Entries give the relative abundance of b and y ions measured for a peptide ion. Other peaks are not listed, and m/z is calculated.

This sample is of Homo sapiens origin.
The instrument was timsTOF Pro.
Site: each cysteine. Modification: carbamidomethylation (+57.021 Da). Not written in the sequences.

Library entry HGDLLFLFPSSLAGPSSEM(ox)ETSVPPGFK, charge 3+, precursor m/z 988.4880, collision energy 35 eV
m/z 448.255 | intensity 12 | ion y4;
m/z 536.283 | intensity 21 | ion b5;
m/z 545.308 | intensity 100 | ion y5;
m/z 607.814 | intensity 27 | ion b11++;
m/z 644.377 | intensity 22 | ion y6;
m/z 664.356 | intensity 26 | ion b12++;
m/z 683.351 | intensity 37 | ion b6;
m/z 699.874 | intensity 28 | ion b13++;
m/z 728.385 | intensity 41 | ion b14++;
m/z 731.409 | intensity 31 | ion y7;
m/z 783.361 | intensity 22 | ion y15++;
m/z 796.435 | intensity 36 | ion b7;
m/z 832.456 | intensity 21 | ion y8;
m/z 943.504 | intensity 34 | ion b8;
m/z 1010.980 | intensity 31 | ion y20++;
m/z 1127.588 | intensity 15 | ion b10;
m/z 1160.544 | intensity 51 | ion b22++;
m/z 1455.763 | intensity 15 | ion b14;
m/z 1565.715 | intensity 14 | ion y15

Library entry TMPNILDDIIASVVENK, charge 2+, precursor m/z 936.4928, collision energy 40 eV
m/z 489.267 | intensity 97 | ion y4;
m/z 675.367 | intensity 41 | ion y6;
m/z 746.404 | intensity 100 | ion y7;
m/z 859.488 | intensity 64 | ion y8;
m/z 1087.599 | intensity 64 | ion y10

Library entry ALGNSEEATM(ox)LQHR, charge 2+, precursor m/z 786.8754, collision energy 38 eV
m/z 440.236 | intensity 67 | ion y3;
m/z 553.320 | intensity 11 | ion y4;
m/z 700.356 | intensity 100 | ion y5;
m/z 701.310 | intensity 88 | ion b7;
m/z 801.404 | intensity 43 | ion y6;
m/z 872.441 | intensity 26 | ion y7;
m/z 1130.526 | intensity 79 | ion y9;
m/z 1217.558 | intensity 56 | ion y10

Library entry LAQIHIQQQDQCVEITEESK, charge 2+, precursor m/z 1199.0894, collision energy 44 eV
m/z 313.187 | intensity 75 | ion b3;
m/z 563.330 | intensity 100 | ion b5;
m/z 676.414 | intensity 76 | ion b6;
m/z 706.362 | intensity 73 | ion y6;
m/z 804.473 | intensity 73 | ion b7;
m/z 835.404 | intensity 51 | ion y7;
m/z 1175.617 | intensity 47 | ion b10

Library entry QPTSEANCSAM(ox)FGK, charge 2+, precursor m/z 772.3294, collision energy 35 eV
m/z 351.203 | intensity 45 | ion y3;
m/z 498.238 | intensity 91 | ion y4;
m/z 543.241 | intensity 95 | ion b5;
m/z 656.307 | intensity 75 | ion y6;
m/z 816.338 | intensity 53 | ion y7;
m/z 930.381 | intensity 43 | ion y8;
m/z 1001.418 | intensity 100 | ion y9;
m/z 1130.460 | intensity 58 | ion y10

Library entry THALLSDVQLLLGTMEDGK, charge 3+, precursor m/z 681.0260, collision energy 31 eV
m/z 310.151 | intensity 44 | ion b3;
m/z 536.319 | intensity 58 | ion b5;
m/z 680.292 | intensity 67 | ion y6;
m/z 737.313 | intensity 32 | ion y7;
m/z 738.378 | intensity 100 | ion b7;
m/z 850.398 | intensity 71 | ion y8;
m/z 963.482 | intensity 32 | ion y9;
m/z 1076.566 | intensity 53 | ion y10;
m/z 1078.589 | intensity 40 | ion b10

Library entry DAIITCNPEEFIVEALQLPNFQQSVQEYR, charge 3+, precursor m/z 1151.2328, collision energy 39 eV
m/z 300.155 | intensity 44 | ion b3;
m/z 338.182 | intensity 42 | ion y2;
m/z 413.239 | intensity 40 | ion b4;
m/z 467.225 | intensity 24 | ion y3;
m/z 514.287 | intensity 29 | ion b5;
m/z 595.283 | intensity 35 | ion y4;
m/z 674.318 | intensity 25 | ion b6;
m/z 698.336 | intensity 100 | ion y11++;
m/z 754.878 | intensity 30 | ion y12++;
m/z 788.361 | intensity 28 | ion b7;
m/z 818.908 | intensity 35 | ion y13++;
m/z 909.442 | intensity 30 | ion y7;
m/z 975.489 | intensity 27 | ion y16++;
m/z 1037.501 | intensity 20 | ion y8;
m/z 1395.665 | intensity 19 | ion y11;
m/z 1502.720 | intensity 24 | ion b13

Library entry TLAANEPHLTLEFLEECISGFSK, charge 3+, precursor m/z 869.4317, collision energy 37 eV
m/z 234.145 | intensity 100 | ion y2;
m/z 286.176 | intensity 94 | ion b3;
m/z 471.256 | intensity 88 | ion b5;
m/z 525.267 | intensity 68 | ion y5;
m/z 775.914 | intensity 78 | ion b14++;
m/z 798.381 | intensity 73 | ion y7;
m/z 927.424 | intensity 53 | ion y8;
m/z 955.472 | intensity 63 | ion y16++;
m/z 1056.467 | intensity 51 | ion y9;
m/z 1196.578 | intensity 40 | ion y21++

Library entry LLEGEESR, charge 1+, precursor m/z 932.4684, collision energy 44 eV
m/z 262.151 | intensity 99 | ion y2;
m/z 391.194 | intensity 95 | ion y3;
m/z 542.282 | intensity 100 | ion b5;
m/z 577.258 | intensity 60 | ion y5;
m/z 819.384 | intensity 54 | ion y7

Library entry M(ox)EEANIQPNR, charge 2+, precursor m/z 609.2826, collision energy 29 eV
m/z 277.085 | intensity 58 | ion b2;
m/z 289.162 | intensity 43 | ion y2;
m/z 386.215 | intensity 28 | ion y3;
m/z 406.128 | intensity 45 | ion b3;
m/z 477.165 | intensity 56 | ion b4;
m/z 514.273 | intensity 73 | ion y4;
m/z 591.208 | intensity 36 | ion b5;
m/z 627.357 | intensity 31 | ion y5;
m/z 704.292 | intensity 60 | ion b6;
m/z 741.400 | intensity 100 | ion y6;
m/z 812.437 | intensity 91 | ion y7;
m/z 832.351 | intensity 49 | ion b7;
m/z 929.403 | intensity 28 | ion b8;
m/z 941.480 | intensity 52 | ion y8;
m/z 1070.522 | intensity 21 | ion y9

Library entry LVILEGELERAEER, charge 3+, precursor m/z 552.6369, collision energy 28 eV
m/z 213.160 | intensity 15 | ion b2;
m/z 304.162 | intensity 11 | ion y2;
m/z 326.244 | intensity 11 | ion b3;
m/z 330.675 | intensity 12 | ion y5++;
m/z 395.196 | intensity 24 | ion y6++;
m/z 433.204 | intensity 8 | ion y3;
m/z 439.328 | intensity 13 | ion b4;
m/z 451.738 | intensity 23 | ion y7++;
m/z 516.259 | intensity 9 | ion y8++;
m/z 544.770 | intensity 11 | ion y9++;
m/z 568.370 | intensity 10 | ion b5;
m/z 609.291 | intensity 78 | ion y10++;
m/z 660.342 | intensity 10 | ion y5;
m/z 665.833 | intensity 84 | ion y11++;
m/z 722.376 | intensity 100 | ion y12++;
m/z 771.910 | intensity 16 | ion y13++;
m/z 1088.533 | intensity 10 | ion y9;
m/z 1217.576 | intensity 4 | ion y10

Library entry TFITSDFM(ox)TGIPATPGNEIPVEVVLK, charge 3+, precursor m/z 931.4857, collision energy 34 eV
m/z 359.265 | intensity 25 | ion y3;
m/z 362.207 | intensity 100 | ion b3;
m/z 458.334 | intensity 47 | ion y4;
m/z 463.255 | intensity 39 | ion b4;
m/z 550.287 | intensity 32 | ion b5;
m/z 647.374 | intensity 65 | ion y12++;
m/z 665.314 | intensity 30 | ion b6;
m/z 697.898 | intensity 41 | ion y13++;
m/z 733.417 | intensity 40 | ion y14++;
m/z 781.943 | intensity 83 | ion y15++;
m/z 783.497 | intensity 45 | ion y7;
m/z 812.383 | intensity 19 | ion b7;
m/z 896.582 | intensity 41 | ion y8;
m/z 959.418 | intensity 36 | ion b8;
m/z 1025.624 | intensity 14 | ion y9;
m/z 1060.466 | intensity 48 | ion b9;
m/z 1064.572 | intensity 48 | ion y20++;
m/z 1117.487 | intensity 27 | ion b10;
m/z 1196.688 | intensity 48 | ion y11;
m/z 1230.571 | intensity 49 | ion b11;
m/z 1293.741 | intensity 11 | ion y12;
m/z 1499.709 | intensity 22 | ion b14